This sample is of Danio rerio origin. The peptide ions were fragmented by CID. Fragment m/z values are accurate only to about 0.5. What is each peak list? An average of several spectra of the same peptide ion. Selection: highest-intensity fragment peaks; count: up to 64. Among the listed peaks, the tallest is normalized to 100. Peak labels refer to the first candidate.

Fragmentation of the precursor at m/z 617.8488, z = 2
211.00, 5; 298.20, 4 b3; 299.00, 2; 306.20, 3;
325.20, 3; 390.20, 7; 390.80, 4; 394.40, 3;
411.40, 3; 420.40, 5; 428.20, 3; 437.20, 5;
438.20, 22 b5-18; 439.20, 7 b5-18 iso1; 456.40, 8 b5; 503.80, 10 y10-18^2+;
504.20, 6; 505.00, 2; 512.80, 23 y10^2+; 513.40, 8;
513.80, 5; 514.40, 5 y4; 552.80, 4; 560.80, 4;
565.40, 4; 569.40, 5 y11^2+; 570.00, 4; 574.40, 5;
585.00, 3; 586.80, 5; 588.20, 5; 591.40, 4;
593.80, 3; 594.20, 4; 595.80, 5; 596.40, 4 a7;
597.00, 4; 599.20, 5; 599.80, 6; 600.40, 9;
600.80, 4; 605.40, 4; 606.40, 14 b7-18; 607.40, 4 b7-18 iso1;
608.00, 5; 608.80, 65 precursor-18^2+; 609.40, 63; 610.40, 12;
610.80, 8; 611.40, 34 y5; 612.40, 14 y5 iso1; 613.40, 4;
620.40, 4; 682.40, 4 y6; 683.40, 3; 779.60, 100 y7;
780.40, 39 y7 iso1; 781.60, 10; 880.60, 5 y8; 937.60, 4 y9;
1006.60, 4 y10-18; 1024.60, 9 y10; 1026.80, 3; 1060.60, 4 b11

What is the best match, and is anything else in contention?
PLSGTPAPPNKR (0.99)

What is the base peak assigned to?
Peak at m/z 779.60, assigned y7: the last 7 residues (PAPPNKR), charge 1+.

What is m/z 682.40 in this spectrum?
For m/z 682.40, the assignment is y6: the last 6 residues (APPNKR), charge 1+.